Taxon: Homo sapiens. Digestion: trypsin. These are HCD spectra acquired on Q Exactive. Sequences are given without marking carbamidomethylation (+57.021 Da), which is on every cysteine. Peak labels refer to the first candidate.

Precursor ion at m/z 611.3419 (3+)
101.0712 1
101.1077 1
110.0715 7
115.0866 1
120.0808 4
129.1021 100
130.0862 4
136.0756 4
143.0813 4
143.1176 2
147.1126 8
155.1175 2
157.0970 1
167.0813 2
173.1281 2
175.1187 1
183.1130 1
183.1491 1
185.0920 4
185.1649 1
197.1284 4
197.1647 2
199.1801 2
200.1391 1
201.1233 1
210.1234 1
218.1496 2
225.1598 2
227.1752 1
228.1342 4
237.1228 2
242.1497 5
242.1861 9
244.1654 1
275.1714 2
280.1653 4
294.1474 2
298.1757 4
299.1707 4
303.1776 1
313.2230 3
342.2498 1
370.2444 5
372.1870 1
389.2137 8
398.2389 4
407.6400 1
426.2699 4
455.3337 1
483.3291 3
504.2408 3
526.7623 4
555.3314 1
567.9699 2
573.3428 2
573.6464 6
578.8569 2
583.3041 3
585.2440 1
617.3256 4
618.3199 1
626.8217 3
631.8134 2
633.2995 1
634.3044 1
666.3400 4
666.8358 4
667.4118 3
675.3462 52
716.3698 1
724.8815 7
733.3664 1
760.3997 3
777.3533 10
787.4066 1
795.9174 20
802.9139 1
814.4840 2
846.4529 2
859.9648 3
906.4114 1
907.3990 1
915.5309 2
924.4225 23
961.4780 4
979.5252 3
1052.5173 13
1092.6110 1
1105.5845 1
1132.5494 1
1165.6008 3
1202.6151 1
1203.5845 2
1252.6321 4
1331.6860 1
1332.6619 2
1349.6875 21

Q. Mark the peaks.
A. 147.1126 is y1 +K, 218.1496 is y2 +A, 275.1714 is y3 +G, 389.2137 is y4 +N, 504.2408 is y5 +D, 617.3256 is y6 +L, 777.3533 is y7 +C, 924.4225 is y8 +F, 1052.5173 is y9 +K, 526.7623 is y9^2, 1165.6008 is y10 +I, 583.3041 is y10^2, 1252.6321 is y11 +S, 626.8217 is y11^2, 1349.6875 is y12 +P, 675.3462 is y12^2, 724.8815 is y13^2 +V, 760.3997 is y14^2 +A, 795.9174 is y15^2 +A, 859.9648 is y16^2 +K, 573.6464 is y16^3, 242.1861 is b2 +IK, 313.2230 is b3 +A, 483.3291 is b5 +AV, 667.4118 is b7 +PS, 129.1021 is y1-H2O, 130.0862 is y1-NH3, 200.1391 is y2-H2O, 201.1233 is y2-NH3, 372.1870 is y4-NH3, 906.4114 is y8-H2O, 907.3990 is y8-NH3, 1331.6860 is y12-H2O, 1332.6619 is y12-NH3, 666.3400 is y12-H2O^2, 666.8358 is y12-NH3^2, 716.3698 is y13-NH3^2, 787.4066 is y15-NH3^2, 225.1598 is b2-NH3, 455.3337 is a5, 115.0866 is internal AA-CO, 143.0813 is internal AA, 157.0970 is internal PS-CO, 167.0813 is internal PS-H2O, 185.0920 is internal PS, 197.1284 is internal VP, 242.1497 is internal AAV, 280.1653 is internal PSI-H2O, 298.1757 is internal PSI, 370.2444 is internal KAAV, 426.2699 is internal PSIK, 573.3428 is internal PSIKF, 733.3664 is internal PSIKFC, 101.1077 is imm(K), 120.0808 is imm(F)

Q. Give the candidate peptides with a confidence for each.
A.
  IKAAVPSIKFCLDNGAK - very high, 99%